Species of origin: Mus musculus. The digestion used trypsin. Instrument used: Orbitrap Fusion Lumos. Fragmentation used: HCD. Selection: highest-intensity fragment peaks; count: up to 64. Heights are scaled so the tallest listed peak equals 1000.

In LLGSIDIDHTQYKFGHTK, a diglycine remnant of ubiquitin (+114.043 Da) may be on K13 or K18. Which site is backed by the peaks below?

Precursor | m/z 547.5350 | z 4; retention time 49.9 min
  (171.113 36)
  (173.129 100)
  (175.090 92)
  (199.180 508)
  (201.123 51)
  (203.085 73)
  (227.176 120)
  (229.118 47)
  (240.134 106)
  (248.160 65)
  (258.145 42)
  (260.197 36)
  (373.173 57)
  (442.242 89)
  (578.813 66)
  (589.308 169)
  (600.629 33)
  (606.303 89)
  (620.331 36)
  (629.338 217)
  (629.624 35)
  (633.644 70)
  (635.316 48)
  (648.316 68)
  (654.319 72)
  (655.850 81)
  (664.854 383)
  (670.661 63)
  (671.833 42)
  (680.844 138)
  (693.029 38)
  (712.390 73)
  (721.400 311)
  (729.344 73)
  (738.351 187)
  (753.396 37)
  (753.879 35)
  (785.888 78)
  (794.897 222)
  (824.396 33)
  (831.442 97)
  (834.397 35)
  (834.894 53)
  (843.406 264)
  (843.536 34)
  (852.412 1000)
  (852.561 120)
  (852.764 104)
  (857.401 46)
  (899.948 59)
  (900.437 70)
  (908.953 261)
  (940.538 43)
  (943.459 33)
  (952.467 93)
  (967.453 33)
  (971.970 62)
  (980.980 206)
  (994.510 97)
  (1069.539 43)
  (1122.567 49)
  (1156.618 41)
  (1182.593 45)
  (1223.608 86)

Evidence: y2 at 248.160, y4 at 442.242 and y5 at 589.308. Fits K13. Does not fit K18. The peptide is LLGSIDIDHTQYK(gg)FGHTK; the site is K13.

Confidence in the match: confident
Explained peaks:
171.113: int. LG
173.129: int. SI-CO
199.180: a2
201.123: int. SI
227.176: b2
229.118: int. ID
240.134: int. LGS-H2O
248.160: y2
258.145: int. LGS
373.173: int. GSID
442.242: y4
589.308: y5
606.303: y14+++
635.316: y15+++
654.319: y16+++
671.833: y10-H2O++
680.844: y10++
729.344: y11-H2O++
738.351: y11++
785.888: y12-H2O++
794.897: y12++
831.442: y6
843.406: y13-H2O++
852.412: y13++
899.948: y14-H2O++
900.437: y14-NH3++
908.953: y14++
943.459: y15-H2O++
952.467: y15++
971.970: y16-H2O++
980.980: y16++
994.510: y7
1122.567: y8
1223.608: y9